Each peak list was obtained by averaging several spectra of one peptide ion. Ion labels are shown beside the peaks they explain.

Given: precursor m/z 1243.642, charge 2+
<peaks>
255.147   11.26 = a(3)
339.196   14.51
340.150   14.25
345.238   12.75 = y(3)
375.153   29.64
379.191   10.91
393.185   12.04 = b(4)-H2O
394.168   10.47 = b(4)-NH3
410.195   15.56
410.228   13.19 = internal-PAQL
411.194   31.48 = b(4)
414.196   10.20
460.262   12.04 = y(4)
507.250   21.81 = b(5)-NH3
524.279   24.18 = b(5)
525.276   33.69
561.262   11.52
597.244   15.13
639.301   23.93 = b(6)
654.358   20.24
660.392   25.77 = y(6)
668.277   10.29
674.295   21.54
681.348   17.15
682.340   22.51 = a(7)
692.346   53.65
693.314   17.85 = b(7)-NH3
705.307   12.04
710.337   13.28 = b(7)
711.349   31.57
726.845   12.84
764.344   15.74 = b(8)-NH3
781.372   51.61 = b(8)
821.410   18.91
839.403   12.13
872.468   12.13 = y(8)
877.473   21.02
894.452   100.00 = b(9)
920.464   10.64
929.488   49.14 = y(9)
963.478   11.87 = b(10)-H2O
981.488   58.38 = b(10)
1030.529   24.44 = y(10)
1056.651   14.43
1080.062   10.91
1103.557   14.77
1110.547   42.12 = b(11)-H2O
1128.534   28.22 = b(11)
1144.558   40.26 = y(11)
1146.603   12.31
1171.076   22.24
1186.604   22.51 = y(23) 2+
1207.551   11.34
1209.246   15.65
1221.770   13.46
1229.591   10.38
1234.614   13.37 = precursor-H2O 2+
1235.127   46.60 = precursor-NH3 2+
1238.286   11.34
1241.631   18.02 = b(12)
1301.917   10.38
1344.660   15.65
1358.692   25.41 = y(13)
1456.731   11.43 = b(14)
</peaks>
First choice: NPAQLDAALSFLTNTGPDSLDVVK - firm, 99%
Theoretical neutral mass: 2485.2700 Da; Explained intensity: 60%; Order not fixed by the main ion series: P2-Q4, P17-D18, S19-L20, V22-K24

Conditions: The sample was taken from Zea mays. Ions fragmented via CID.